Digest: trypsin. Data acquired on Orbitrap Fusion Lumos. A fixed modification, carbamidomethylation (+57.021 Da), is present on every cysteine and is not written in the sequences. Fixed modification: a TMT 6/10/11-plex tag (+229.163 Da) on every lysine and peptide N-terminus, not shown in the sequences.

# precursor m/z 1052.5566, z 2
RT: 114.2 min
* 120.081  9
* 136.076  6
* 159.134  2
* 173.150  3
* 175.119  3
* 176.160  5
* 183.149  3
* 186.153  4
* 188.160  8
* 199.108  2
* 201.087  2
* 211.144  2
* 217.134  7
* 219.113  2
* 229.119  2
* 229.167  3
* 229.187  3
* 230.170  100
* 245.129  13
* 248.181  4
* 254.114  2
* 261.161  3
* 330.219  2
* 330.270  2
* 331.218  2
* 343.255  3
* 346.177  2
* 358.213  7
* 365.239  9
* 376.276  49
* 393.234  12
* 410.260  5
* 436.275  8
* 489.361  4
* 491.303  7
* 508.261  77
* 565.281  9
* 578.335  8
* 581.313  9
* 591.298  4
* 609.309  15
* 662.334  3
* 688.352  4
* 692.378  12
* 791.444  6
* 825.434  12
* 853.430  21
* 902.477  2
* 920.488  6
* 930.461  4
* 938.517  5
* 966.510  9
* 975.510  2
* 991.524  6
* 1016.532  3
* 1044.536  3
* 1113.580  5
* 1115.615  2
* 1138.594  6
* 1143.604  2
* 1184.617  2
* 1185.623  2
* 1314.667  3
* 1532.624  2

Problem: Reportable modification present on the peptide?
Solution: Negative.

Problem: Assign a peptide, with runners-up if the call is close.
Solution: YDTPFIFAEVNSDK (prob. 0.99)

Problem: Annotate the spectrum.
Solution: imm F 120.081 | imm Y 136.076 | int. TP 199.108 | int. AE 201.087 | int. PF-28 217.134 | int. FA 219.113 | int. EV 229.119 | intact tag 230.170 | int. PF 245.129 | int. FI 261.161 | int. TPF 346.177 | int. PFI 358.213 | a1 365.239 | y1 376.276 | b1 393.234 | y2 491.303 | b2 508.261 | y3 578.335 | a3 581.313 | b3-18 591.298 | b3 609.309 | b4-18 688.352 | y4 692.378 | y5 791.444 | a5 825.434 | b5 853.430 | y6-18 902.477 | y6 920.488 | a6 938.517 | b6 966.510 | y7 991.524 | b7 1113.580 | y8 1138.594 | b8 1184.617 | b8 M+1 1185.623